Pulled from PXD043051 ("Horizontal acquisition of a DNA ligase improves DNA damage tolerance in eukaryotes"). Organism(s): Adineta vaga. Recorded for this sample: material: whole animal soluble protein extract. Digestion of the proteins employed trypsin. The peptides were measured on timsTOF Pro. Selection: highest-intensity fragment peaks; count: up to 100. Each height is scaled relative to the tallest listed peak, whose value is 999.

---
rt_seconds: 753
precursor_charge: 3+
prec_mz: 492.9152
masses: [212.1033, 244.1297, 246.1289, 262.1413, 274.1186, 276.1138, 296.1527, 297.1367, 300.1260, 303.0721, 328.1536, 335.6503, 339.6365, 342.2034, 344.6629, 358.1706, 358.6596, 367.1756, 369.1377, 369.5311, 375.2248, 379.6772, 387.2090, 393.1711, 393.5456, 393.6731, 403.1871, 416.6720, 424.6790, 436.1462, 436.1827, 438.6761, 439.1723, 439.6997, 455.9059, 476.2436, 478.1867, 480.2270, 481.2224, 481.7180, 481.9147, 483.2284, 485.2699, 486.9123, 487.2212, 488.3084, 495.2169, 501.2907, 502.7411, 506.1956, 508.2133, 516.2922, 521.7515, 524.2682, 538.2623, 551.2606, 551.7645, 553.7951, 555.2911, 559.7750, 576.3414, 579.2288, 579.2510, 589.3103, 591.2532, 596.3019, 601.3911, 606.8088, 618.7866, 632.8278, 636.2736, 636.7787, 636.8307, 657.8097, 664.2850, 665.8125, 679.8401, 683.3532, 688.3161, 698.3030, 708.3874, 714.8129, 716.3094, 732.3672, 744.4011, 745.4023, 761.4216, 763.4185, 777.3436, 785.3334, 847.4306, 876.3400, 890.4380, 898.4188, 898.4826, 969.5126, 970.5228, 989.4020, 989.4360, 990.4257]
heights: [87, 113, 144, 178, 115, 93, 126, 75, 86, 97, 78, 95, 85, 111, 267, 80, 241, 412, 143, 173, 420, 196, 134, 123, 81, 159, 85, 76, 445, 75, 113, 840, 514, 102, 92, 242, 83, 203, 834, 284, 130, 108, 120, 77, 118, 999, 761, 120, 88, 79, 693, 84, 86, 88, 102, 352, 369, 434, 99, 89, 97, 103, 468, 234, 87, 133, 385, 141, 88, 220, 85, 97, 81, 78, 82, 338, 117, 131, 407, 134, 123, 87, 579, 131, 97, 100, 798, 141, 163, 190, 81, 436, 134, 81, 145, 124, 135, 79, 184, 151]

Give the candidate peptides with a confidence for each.
[Gln->pyro-Glu]-QTSAHAHC[Carbamidomethyl]ILLDK
Confidence: 0.99

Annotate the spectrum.
488.3084 y4, 438.6761 b8²⁺, 761.4216 y6, 495.2169 b9²⁺, 508.2133 b5, 716.3094 b7, 579.2510 b6, 876.3400 b8, 553.7951 y9²⁺, 375.2248 y3, 367.1756 SAHA internal, 688.3161 a7, 601.3911 y5, 551.7645 b10²⁺, 551.2606 a6, 665.8125 b12²⁺, 358.6596 b7²⁺, 589.3103 y10²⁺, 632.8278 y11²⁺, 989.4360 b9, 262.1413 y2, 898.4826 y7, 970.5228 y8 iso1, 387.2090 C[Carbamidomethyl]IL internal, 698.3030 b7-H2O, 683.3532 y12²⁺, 969.5126 y8, 485.2699 y8²⁺, 244.1297 y2-H2O, 342.2034 LLD internal, 744.4011 y6-NH3, 455.9059 y12³⁺, 524.2682 HC[Carbamidomethyl]IL internal, 506.1956 HAHC[Carbamidomethyl] internal, 486.9123 precursor-H2O³⁺